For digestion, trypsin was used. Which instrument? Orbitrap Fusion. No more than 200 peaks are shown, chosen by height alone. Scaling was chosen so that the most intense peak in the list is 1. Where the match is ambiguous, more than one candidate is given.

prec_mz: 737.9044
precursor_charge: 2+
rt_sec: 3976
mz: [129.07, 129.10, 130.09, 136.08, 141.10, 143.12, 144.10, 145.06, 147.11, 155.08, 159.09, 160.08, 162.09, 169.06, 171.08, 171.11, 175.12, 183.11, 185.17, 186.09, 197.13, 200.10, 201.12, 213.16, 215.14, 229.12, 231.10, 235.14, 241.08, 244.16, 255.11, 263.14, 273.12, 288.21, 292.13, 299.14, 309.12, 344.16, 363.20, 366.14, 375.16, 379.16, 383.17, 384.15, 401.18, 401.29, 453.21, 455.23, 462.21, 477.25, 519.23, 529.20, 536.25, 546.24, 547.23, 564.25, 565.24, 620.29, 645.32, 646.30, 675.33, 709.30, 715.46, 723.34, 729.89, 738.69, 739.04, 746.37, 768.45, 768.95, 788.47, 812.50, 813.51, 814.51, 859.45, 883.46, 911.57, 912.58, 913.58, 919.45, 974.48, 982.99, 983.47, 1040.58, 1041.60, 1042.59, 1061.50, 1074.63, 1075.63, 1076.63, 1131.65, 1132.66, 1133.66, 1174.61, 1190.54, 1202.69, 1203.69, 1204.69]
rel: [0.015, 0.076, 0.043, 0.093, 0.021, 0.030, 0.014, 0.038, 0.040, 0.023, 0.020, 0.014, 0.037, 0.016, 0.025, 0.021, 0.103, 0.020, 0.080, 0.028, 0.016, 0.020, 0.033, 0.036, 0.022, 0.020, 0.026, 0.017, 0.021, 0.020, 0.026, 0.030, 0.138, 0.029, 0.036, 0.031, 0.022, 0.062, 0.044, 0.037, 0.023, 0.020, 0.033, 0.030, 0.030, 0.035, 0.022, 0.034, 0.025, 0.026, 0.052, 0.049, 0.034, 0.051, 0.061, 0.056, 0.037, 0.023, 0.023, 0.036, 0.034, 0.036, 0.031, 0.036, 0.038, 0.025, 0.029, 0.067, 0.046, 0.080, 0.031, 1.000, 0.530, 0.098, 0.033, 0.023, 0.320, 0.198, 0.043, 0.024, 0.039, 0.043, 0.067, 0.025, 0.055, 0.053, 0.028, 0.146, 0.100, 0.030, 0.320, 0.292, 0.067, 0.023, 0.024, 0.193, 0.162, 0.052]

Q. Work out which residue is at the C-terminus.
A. R, that is, arginine.

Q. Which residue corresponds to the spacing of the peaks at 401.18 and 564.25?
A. For a gap of 163.07, the match is tyrosine (Y), with residue mass 163.06.

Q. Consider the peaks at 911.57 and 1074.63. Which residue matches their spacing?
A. The step is 163.06; tyrosine (Y) has residue mass 163.06 and matches it.

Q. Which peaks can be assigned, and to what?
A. 175.12: y1, 288.21: y2, 401.29: y3, 812.50: y7, 911.57: y8, 1074.63: y9, 1131.65: y10, 1202.69: y11, 145.06: b2, 273.12: b3, 344.16: b4, 401.18: b5, 564.25: b6, 255.11: b3-H2O, 383.17: b5-H2O, 384.15: b5-NH3, 546.24: b6-H2O, 536.25: a6, 129.07: int. AG, 186.09: int. GQ, 200.10: int. QA, 235.14: int. YV-CO, 263.14: int. YV, 292.13: int. AGY, 299.14: int. PSN, 136.08: immonium Y, 813.51: y7 isotope, 814.51: y7 2nd isotope, 912.58: y8 isotope, 913.58: y8 2nd isotope, 1075.63: y9 isotope, 1076.63: y9 2nd isotope, 1132.66: y10 isotope, 1133.66: y10 2nd isotope, 1203.69: y11 isotope, 1204.69: y11 2nd isotope

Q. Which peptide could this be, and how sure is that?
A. SGQAGYVPSNILIR
Estimated probability: 0.99